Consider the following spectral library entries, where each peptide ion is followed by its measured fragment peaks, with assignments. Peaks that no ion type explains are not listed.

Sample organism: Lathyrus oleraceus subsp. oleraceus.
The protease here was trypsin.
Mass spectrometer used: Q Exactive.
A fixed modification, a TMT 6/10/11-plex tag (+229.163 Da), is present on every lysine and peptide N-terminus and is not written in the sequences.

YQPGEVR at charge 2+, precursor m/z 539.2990
230.1702 [100%] <whole tag>,
521.2928 [58%] <b2>,
175.1190 [56%] <y1>,
274.1875 [53%] <y2>,
1077.5886 [50%] <precursor>,
393.2333 [33%] <b1>,
804.4158 [30%] <b5>,
284.1242 [29%] <internal PGE>,
557.3053 [25%] <y5>,
365.2383 [16%] <a1>,
158.0924 [13%] <y1-NH3>,
675.3668 [13%] <b4>,
776.4126 [10%] <a5>,
493.2971 [10%] <a2>,
136.0758 [9%] <Y immonium>,
383.1927 [8%] <internal PGEV>,
257.1610 [7%] <y2-NH3>
Probability correct: 95%

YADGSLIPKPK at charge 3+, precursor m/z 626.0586
230.1701 [100%] <whole tag>,
473.3286 [88%] <y2>,
927.6398 [88%] <y4>,
723.3507 [61%] <b5>,
836.4370 [43%] <b6>,
579.2969 [32%] <b3>,
1876.1472 [20%] <precursor>,
949.5176 [19%] <b7>,
455.3179 [17%] <y2-H2O>,
808.4387 [16%] <a6>,
376.2751 [15%] <y1>,
695.3564 [15%] <a5>,
393.2330 [13%] <b1>,
636.3174 [12%] <b4>,
1403.8307 [11%] <b9>,
136.0757 [8%] <Y immonium>,
705.3401 [8%] <b5-H2O>,
464.2727 [7%] <b2>,
365.2372 [7%] <a1>,
818.4244 [5%] <b6-H2O>
Probability correct: 99%

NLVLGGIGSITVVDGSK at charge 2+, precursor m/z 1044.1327
230.1702 [100%] <whole tag>,
457.2974 [76%] <b2>,
520.3287 [74%] <y3>,
344.2129 [65%] <b1>,
556.3666 [56%] <b3>,
429.3022 [27%] <a2>,
376.2755 [26%] <y1>,
783.4933 [21%] <b6>,
734.4273 [19%] <y5>,
528.3724 [18%] <a3>,
669.4474 [15%] <b4>,
635.3551 [15%] <y4>,
463.3105 [14%] <y2>
Probability correct: 99%

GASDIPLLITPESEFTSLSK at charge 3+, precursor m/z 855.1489
560.2878 [100%] <b4>,
673.3715 [93%] <b5>,
883.5081 [56%] <b7>,
463.3077 [36%] <y2>,
770.4249 [33%] <b6>,
996.5928 [25%] <b8>,
376.2753 [23%] <y1>,
230.1701 [22%] <whole tag>,
663.4234 [20%] <y4>,
764.4712 [16%] <y5>,
227.1025 [14%] <internal PE>,
576.3920 [12%] <y3>,
911.5408 [12%] <y6>,
1353.7096 [11%] <y10>,
211.1440 [10%] <internal IP>,
199.1077 [9%] <internal TP>,
120.0814 [9%] <F immonium>,
314.1345 [7%] <internal PES>,
1109.6780 [7%] <b9>,
296.1240 [6%] <internal PES-H2O>,
645.3739 [6%] <a5>,
183.1493 [5%] <internal IP-CO>,
324.2278 [5%] <internal IPL>,
968.5992 [5%] <a8>,
443.1771 [5%] <internal PESE>,
215.1390 [5%] <internal IT>,
1127.6139 [4%] <y8>,
1454.7628 [4%] <y11>,
1210.7302 [4%] <b10>,
217.0821 [3%] <internal ES>,
358.2292 [3%] <b2>
Probability correct: 99%